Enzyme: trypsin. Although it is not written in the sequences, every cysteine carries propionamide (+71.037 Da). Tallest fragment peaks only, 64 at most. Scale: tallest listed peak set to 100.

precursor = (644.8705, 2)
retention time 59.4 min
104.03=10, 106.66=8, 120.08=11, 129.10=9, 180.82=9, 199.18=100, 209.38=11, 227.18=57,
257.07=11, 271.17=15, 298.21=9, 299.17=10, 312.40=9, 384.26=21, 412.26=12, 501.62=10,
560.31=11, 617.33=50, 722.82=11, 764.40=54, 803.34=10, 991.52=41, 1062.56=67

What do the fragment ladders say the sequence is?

The precursor sits at m/z 644.8705 with charge 2+, so the neutral mass is 1287.726 Da.

Start at 19.018 (water plus a proton) and follow the y series from the C-terminus:
y ion 560.31: +541.29 = a gap of unknown composition
y ion 617.33: +57.02 = G
y ion 764.40: +147.07 = F
y ion 991.52: +227.12 = a gap, perhaps A + R, or L/I + N, or Q + V
y ion 1062.56: +71.04 = A
Step from the last y ion to MH+: 226.17 = a mass that would fit L/I + L/I

b series, N-terminal residue first, counted from a proton (1.007):
b2 227.18: +226.17 = a mass that would fit L/I + L/I
b3 298.21: +71.03 = A
b ion 412.26: +114.05 = a mass that would fit N, or G + G

The complement of y 764.40 lies 113.08 from b 412.26: L/I

These singly charged ions give only part of the sequence: (226.17 Da)A(114.05 Da)LFG(541.29 Da). L stands for leucine or isoleucine, which have the same mass.

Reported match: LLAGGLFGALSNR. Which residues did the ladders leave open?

LL accounts for the 226.17 gap (calc. 226.168).
GG accounts for the 114.05 gap (calc. 114.043).
ALSNR accounts for the 541.29 gap (calc. 541.297).
The whole peptide comes to 1287.730 Da, against 1287.726 measured.

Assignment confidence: near certain
Fragment matches: [(560.31, "y5"), (617.33, "y6 +G"), (764.40, "y7 +F"), (991.52, "y10 +GGL"), (1062.56, "y11 +A"), (227.18, "b2 +LL"), (298.21, "b3 +A"), (412.26, "b5 +GG"), (199.18, "a2"), (384.26, "a5"), (299.17, "int(LAGG)"), (120.08, "Imm-F")]